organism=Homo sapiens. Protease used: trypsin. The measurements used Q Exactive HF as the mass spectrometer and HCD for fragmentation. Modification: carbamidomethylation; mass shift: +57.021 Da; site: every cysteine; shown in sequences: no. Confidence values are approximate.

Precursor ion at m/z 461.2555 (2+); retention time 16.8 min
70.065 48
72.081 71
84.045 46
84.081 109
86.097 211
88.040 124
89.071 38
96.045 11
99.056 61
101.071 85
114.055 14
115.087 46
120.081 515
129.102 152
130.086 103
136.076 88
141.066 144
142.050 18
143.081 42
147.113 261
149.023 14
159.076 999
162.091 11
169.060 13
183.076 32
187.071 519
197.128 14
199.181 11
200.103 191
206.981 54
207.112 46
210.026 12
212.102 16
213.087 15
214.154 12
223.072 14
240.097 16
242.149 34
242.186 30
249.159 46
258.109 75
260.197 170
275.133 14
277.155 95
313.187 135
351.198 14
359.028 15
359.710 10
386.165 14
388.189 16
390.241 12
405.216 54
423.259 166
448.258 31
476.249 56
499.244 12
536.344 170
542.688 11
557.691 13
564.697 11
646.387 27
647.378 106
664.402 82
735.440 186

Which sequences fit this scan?
DAAQLYLK (almost certain)

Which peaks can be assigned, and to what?
imm. Q-NH3 at 84.05, imm. K-NH3 at 84.08, imm. L/I at 86.10, a1 at 88.04, imm. Q at 101.07, int(AA-CO) at 115.09, y1-H2O at 129.10, y1-NH3 at 130.09, imm. Y at 136.08, int(AA) at 143.08, y1 at 147.11, a2 at 159.08, b2-H2O at 169.06, b2 at 187.07, int(AQ) at 200.10, int(QL-CO) at 214.15, b3-H2O at 240.10, int(QL) at 242.15, y2-H2O at 242.19, int(LY-CO) at 249.16, b3 at 258.11, y2 at 260.20, int(LY) at 277.16, int(AQL) at 313.19, y6-NH3^2 at 359.71, b4 at 386.17, int(LYL) at 390.24, int(QLY) at 405.22, y3 at 423.26, int(AQLY) at 476.25, y4 at 536.34, y5-NH3 at 647.38, y5 at 664.40, y6 at 735.44